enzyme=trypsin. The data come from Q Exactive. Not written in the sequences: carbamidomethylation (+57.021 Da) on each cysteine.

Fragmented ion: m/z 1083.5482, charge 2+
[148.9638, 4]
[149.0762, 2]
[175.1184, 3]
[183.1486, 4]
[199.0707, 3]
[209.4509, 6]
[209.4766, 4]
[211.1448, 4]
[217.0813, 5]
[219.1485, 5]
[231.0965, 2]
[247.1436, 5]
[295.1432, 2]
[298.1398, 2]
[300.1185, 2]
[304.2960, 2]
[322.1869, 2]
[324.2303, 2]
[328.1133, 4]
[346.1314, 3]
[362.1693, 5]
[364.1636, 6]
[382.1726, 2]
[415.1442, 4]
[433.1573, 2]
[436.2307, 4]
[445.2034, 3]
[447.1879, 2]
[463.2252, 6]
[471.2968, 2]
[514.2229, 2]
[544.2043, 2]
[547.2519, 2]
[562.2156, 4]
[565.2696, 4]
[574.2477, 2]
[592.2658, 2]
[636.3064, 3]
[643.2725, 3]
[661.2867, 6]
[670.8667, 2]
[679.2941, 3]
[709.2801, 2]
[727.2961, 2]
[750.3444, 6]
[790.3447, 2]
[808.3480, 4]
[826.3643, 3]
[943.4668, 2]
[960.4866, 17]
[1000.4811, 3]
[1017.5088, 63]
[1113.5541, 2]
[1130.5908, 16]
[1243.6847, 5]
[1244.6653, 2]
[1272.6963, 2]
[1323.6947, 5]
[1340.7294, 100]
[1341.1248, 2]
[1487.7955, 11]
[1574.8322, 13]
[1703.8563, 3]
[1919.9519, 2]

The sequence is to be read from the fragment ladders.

Neutral precursor mass: 2165.082 Da, from m/z 1083.5482 at charge 2+.

y series, C-terminal end first, starting from the mass of water plus a proton (19.018):
y1 175.1184: +156.1006 = R
y2 322.1869: +147.0685 = F
y3 436.2307: +114.0438 = N
y4 565.2696: +129.0389 = E
y5 636.3064: +71.0368 = A
y6 750.3444: +114.0380 = N
y8 960.4866: +210.1422 = a gap consistent with L/I + P
y9 1017.5088: +57.0222 = G
y10 1130.5908: +113.0820 = L/I
y11 1243.6847: +113.0939 = L/I
y12 1340.7294: +97.0447 = P
y13 1487.7955: +147.0661 = F
y14 1574.8322: +87.0367 = S
y15 1703.8563: +129.0241 = E
Mass difference, last y ion to MH+: 462.23 = unidentified residues

The b series goes from the N-terminus, and its starting value is a proton (1.007):
b2 247.1436: +246.1363 = a gap consistent with F + V
b3 362.1693: +115.0257 = D
b4 463.2252: +101.0559 = T
b5 592.2658: +129.0406 = E
b6 679.2941: +87.0283 = S
b7 826.3643: +147.0702 = F

What the steps support is <246.1363>DTESFPLLG<210.1422>NAENFR; they leave the rest open. L stands for leucine or isoleucine, which have the same mass.

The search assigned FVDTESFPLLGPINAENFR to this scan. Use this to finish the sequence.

The gap of 246.1363 is FV, calculated 246.137.
The gap of 210.1422 is PI, calculated 210.137.
Calculated mass 2165.079 Da; observed 2165.082 Da.

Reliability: 99%
Explained peaks:
y1 175.1184
int. PL-28 183.1486
int. DT-18 199.0707
int. PL 211.1448
int. DT 217.0813
a2 219.1485
int. TE 231.0965
b2 247.1436
y2 322.1869
int. PLL 324.2303
b3 362.1693
int. DTES 433.1573
y3 436.2307
b4-18 445.2034
b4 463.2252
int. FPLL 471.2968
y4-18 547.2519
y4 565.2696
b5-18 574.2477
b5 592.2658
y5 636.3064
b6-18 661.2867
y12(2+) 670.8667
b6 679.2941
y6 750.3444
b7-18 808.3480
b7 826.3643
y8-17 943.4668
y8 960.4866
y9-17 1000.4811
y9 1017.5088
y10-17 1113.5541
y10 1130.5908
y11 1243.6847
y12-17 1323.6947
y12 1340.7294
y13 1487.7955
y14 1574.8322
y15 1703.8563
y17 1919.9519